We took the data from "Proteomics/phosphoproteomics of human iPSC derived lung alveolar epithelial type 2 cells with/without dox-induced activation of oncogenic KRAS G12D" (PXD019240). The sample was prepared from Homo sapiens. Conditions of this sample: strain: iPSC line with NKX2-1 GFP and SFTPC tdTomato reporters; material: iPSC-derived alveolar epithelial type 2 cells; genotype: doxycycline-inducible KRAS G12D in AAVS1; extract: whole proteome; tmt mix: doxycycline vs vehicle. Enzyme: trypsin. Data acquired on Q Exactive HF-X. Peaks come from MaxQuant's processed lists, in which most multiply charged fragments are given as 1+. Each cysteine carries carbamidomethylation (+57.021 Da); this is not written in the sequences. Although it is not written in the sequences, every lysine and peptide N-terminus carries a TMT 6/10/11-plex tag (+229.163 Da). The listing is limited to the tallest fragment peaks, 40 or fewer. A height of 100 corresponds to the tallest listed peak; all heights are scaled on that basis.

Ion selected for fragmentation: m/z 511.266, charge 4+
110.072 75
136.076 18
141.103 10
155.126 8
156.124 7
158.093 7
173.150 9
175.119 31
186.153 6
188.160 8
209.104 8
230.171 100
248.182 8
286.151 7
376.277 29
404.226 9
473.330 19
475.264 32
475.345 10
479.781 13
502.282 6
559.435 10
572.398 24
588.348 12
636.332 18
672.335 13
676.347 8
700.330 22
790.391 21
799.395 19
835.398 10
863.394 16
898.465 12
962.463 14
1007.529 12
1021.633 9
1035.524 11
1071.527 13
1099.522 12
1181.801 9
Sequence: M[Oxidation]EGHYVHAGNIIATQR
Match confidence: 0.99
PTMs: oxidation on M1
Protein's organism: Homo sapiens
Observed mass: 2041.035 Da
Residues whose order the peaks leave open: M1-H4, A8-I11, T14-Q15
What each peak is:
175.12	y1
404.23	y3
475.26	y4
588.35	y5
700.33	b4
863.39	b5
962.46	b6
1099.52	b7
158.09	y1-NH3
286.15	y2-NH3
636.33	b4-CH4SO
799.40	b5-CH4SO
898.47	b6-CH4SO
1035.52	b7-CH4SO
672.34	a4
835.40	a5
1071.53	a7
110.07	imm H
136.08	imm Y
230.17	cleaved tag